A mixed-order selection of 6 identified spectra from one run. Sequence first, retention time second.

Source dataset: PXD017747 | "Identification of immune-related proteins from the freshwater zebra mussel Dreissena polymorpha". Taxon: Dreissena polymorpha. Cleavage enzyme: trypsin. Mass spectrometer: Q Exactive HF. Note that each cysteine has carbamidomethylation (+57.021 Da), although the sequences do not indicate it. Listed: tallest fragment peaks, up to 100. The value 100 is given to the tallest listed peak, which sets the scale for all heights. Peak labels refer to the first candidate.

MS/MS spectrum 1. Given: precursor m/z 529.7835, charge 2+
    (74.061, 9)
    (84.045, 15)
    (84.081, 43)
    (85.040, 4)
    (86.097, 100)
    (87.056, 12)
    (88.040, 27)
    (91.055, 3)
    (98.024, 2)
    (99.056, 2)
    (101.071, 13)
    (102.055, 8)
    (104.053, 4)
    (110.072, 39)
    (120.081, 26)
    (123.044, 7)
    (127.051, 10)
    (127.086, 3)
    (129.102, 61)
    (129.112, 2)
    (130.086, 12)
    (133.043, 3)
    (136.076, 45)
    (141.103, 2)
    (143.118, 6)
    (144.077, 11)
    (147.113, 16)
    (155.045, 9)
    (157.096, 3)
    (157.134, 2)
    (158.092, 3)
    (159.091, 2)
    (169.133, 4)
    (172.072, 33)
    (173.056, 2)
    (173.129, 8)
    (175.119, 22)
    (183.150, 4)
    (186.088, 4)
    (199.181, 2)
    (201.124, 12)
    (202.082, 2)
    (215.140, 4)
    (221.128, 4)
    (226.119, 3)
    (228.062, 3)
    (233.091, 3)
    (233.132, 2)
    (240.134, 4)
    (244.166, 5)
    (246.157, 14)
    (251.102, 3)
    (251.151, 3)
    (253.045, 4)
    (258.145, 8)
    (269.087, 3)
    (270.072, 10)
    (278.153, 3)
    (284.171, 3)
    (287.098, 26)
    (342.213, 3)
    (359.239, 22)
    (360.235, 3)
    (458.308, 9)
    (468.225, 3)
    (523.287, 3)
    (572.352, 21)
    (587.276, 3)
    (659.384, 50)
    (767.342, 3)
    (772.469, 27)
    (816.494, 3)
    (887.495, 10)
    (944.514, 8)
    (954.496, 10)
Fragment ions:
y1 +R 175.119
y2 +A 246.157
y3 +L 359.239
y4 +V 458.308
y5 +N 572.352
y6 +S 659.384
y7 +L 772.469
y8 +D 887.495
y9 +G 944.514
b2 +NG 172.072
b3 +D 287.098
y1-NH3 158.092
y3-NH3 342.213
b2-NH3 155.045
b3-H2O 269.087
b3-NH3 270.072
a1 87.056
a2 144.077
internal GD 173.056
internal LS-CO 173.129
internal LS 201.124
internal SN 202.082
immonium L/I 86.097
immonium D 88.040
immonium R 129.112
Top hit: NGDLSNVLAR - 99%
RT: 48.8 min

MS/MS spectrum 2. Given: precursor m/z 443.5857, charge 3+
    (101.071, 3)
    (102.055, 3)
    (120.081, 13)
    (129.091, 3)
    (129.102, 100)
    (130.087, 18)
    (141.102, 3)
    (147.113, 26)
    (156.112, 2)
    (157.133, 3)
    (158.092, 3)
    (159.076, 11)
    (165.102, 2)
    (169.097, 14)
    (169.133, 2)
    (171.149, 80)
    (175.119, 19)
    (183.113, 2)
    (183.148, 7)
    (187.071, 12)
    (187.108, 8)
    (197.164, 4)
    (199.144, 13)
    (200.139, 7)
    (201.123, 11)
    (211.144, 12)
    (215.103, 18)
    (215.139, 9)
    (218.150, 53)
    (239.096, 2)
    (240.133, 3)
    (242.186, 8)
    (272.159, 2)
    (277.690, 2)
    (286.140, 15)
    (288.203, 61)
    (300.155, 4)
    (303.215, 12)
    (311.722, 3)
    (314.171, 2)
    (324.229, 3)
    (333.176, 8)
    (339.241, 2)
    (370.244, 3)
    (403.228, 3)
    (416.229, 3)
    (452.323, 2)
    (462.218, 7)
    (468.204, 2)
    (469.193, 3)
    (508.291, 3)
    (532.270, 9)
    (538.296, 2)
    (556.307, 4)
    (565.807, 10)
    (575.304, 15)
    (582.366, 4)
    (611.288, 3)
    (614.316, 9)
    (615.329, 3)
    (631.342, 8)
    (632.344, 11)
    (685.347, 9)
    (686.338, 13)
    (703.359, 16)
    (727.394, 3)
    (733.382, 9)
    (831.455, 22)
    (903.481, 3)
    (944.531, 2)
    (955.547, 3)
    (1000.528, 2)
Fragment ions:
y1 +K 147.113
y2 +A 218.150
y3 +D 333.176
y4 +E 462.218
y5 +I 575.304
y6 +Q 703.359
y7 +K 831.455
y7^2 416.229
y8 +L 944.531
y9^2 +A 508.291
y10^2 +D 565.807
y11^2 +V 615.329
b2 +VV 199.144
b3 +D 314.171
b10^2 556.307
y1-H2O 129.102
y1-NH3 130.087
y2-H2O 200.139
y2-NH3 201.123
y6-H2O 685.347
y6-NH3 686.338
a2 171.149
internal DA-CO 159.076
internal DA 187.071
internal VD-CO 187.108
internal VD 215.103
internal LK 242.186
internal VDA 286.140
internal DAL 300.155
internal LKQ 370.244
immonium Q 101.071
immonium E 102.055
Top hit: VVDALKQIEDAK - 99%
RT: 53.0 min

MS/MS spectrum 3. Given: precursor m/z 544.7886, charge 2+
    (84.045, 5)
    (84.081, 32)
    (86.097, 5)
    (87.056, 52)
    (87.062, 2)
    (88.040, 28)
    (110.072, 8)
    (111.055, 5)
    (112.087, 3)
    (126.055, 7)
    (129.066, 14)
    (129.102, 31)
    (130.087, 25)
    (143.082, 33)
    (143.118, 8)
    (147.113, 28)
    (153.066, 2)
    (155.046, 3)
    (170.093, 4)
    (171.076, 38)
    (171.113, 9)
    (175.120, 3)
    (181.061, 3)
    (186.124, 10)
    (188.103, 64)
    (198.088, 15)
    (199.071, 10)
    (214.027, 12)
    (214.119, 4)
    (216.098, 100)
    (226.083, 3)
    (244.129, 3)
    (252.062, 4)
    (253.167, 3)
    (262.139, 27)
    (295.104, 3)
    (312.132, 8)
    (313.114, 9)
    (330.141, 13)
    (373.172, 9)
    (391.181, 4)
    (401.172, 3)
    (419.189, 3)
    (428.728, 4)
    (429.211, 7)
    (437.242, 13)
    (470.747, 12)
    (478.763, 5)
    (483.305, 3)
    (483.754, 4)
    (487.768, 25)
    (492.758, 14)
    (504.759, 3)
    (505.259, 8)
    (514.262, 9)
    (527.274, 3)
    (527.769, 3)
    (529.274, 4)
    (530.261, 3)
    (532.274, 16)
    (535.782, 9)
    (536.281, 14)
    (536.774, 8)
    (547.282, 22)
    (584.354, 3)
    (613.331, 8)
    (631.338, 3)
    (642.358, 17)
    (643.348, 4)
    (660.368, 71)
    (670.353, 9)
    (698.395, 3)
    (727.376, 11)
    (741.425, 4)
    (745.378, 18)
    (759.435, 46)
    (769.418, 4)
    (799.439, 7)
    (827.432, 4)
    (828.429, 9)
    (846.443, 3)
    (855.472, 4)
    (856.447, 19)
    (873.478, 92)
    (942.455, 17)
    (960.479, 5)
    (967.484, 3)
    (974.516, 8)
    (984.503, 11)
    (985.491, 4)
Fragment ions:
y1 +K 147.113
y2 +D 262.139
y3 +E 391.181
y4 +R 547.282
y5 +L 660.368
y6 +V 759.435
y7 +N 873.478
y7^2 437.242
y8 +T 974.516
y8^2 487.768
b2 +NT 216.098
b3 +N 330.141
b4 +V 429.211
b6 +LR 698.395
b7 +E 827.432
b8 +D 942.455
y1-H2O 129.102
y1-NH3 130.087
y2-H2O 244.129
y3-H2O 373.172
y4-H2O 529.274
y4-NH3 530.261
y5-H2O 642.358
y6-H2O 741.425
y7-H2O 855.472
y7-NH3 856.447
y7-NH3^2 428.728
y8-H2O^2 478.763
b2-H2O 198.088
b2-NH3 199.071
b3-H2O 312.132
b3-NH3 313.114
a1 87.056
a2 188.103
a7 799.439
prec-H2O^2 535.782
prec-NH3^2 536.281
internal NV-CO 186.124
internal NV 214.119
internal NVLR 483.305
internal LRED 514.262
immonium E-H2O 84.045
immonium K-NH3 84.081
immonium L/I 86.097
immonium D 88.040
immonium R-NH3 112.087
Top hit: NTNVLREDK - 99%
RT: 17.0 min

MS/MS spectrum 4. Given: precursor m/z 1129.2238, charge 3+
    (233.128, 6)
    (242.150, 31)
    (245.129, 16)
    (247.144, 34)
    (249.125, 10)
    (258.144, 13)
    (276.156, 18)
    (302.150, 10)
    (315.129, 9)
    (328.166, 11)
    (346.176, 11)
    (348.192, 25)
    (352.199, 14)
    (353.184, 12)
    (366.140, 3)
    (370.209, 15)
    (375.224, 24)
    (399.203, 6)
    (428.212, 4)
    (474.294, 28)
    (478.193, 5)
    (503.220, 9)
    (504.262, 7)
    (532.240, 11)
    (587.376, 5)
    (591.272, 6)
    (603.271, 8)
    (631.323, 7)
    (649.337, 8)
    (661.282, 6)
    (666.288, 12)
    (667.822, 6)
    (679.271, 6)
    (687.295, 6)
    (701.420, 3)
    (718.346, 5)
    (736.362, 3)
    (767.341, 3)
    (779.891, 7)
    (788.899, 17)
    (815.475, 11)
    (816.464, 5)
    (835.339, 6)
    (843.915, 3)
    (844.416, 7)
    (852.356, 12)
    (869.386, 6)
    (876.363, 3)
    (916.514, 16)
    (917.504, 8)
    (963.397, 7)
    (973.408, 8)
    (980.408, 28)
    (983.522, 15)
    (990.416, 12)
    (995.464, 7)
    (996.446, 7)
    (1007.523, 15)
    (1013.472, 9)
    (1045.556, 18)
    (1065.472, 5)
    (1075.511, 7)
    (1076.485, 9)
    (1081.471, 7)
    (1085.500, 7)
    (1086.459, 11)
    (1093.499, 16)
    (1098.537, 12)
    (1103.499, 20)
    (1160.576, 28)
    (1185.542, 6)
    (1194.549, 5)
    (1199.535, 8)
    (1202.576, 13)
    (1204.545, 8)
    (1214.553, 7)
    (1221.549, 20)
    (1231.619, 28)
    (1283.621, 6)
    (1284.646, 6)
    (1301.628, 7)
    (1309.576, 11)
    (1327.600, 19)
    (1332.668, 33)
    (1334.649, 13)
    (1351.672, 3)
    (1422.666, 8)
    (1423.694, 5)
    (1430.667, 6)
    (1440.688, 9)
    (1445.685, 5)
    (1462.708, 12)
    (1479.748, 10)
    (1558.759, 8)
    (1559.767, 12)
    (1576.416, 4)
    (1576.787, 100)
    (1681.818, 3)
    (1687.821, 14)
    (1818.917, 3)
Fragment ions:
y2 +EK 276.156
y3 +V 375.224
y4 +V 474.294
y5 +I 587.376
y6 +N 701.420
y8 +TN 916.514
y9 +E 1045.556
y10 +D 1160.576
y11 +A 1231.619
y12 +T 1332.668
y13 +F 1479.748
y14 +P 1576.787
y14^2 788.899
b2 +VF 247.144
b3 +T 348.192
b6 +PGF 649.337
b7 +S 736.362
b9 +NY 1013.472
b11 +GE 1199.535
b12 +Q 1327.600
b13 +I 1440.688
b15 +QL 1681.818
y2-H2O 258.144
y13-NH3 1462.708
y14-H2O 1558.759
y14-NH3 1559.767
y14-H2O^2 779.891
y15-NH3 1687.821
y15-H2O^2 843.915
y15-NH3^2 844.416
b6-H2O 631.323
b9-H2O 995.464
b9-NH3 996.446
b12-H2O 1309.576
b13-H2O 1422.666
internal QI 242.150
internal PF 245.129
internal FT 249.125
internal PGF 302.150
internal GEQ 315.129
internal FTP-H2O 328.166
internal FTP 346.176
internal QIQ 370.209
internal GEQI 428.212
internal YGEQ 478.193
internal PFTAD 532.240
internal PFTADE 661.282
internal PGFSNY 666.288
Top hit: VFTPGFSNYGEQIQLQPFTADETNNIVVEK - 99%
RT: 82.7 min

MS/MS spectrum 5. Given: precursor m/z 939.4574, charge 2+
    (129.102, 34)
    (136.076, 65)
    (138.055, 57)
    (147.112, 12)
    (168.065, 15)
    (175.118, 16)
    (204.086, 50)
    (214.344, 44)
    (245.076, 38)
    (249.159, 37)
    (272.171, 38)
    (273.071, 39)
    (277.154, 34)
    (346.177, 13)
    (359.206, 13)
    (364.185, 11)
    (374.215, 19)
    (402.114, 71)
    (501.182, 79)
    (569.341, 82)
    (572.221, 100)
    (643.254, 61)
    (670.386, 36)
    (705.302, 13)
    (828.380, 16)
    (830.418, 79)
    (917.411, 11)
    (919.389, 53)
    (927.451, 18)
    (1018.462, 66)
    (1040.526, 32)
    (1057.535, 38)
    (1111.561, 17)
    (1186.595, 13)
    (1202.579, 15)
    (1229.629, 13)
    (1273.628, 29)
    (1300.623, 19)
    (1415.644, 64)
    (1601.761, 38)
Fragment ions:
y1 +R 175.118
y2 +P 272.171
y3 +S 359.206
y5 +PL 569.341
y6 +T 670.386
y7 +C 830.418
y9 +NI 1057.535
y10 +E 1186.595
y11 +N 1300.623
y12 +D 1415.644
y14 +SV 1601.761
b2 +YL 277.154
b3 +S 364.185
y9-NH3 1040.526
b3-H2O 346.177
b8-H2O 917.411
a2 249.159
immonium Y 136.076
Top hit: YLSVDNENICTPLSPR - 99%
RT: 67.5 min

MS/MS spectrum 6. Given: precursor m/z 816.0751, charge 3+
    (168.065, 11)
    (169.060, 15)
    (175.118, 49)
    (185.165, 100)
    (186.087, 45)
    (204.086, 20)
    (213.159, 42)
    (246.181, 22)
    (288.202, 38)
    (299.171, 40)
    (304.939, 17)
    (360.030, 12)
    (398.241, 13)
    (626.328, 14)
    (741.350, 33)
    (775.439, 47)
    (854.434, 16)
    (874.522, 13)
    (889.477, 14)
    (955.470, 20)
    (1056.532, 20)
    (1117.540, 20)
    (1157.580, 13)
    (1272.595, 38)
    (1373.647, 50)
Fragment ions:
y2 +VK 246.181
y5 +QHD 626.328
y6 +D 741.350
y7 +L 854.434
y8 +T 955.470
y9 +T 1056.532
y10 +T 1157.580
y11 +D 1272.595
y12 +T 1373.647
y21^2 1117.540
b2 +VL 213.159
b4 +GQ 398.241
a2 185.165
internal GQ 186.087
internal LGQ 299.171
Top hit: VLGQLSSGTMVTDTTTLDQHDVK - 99%
RT: 60.5 min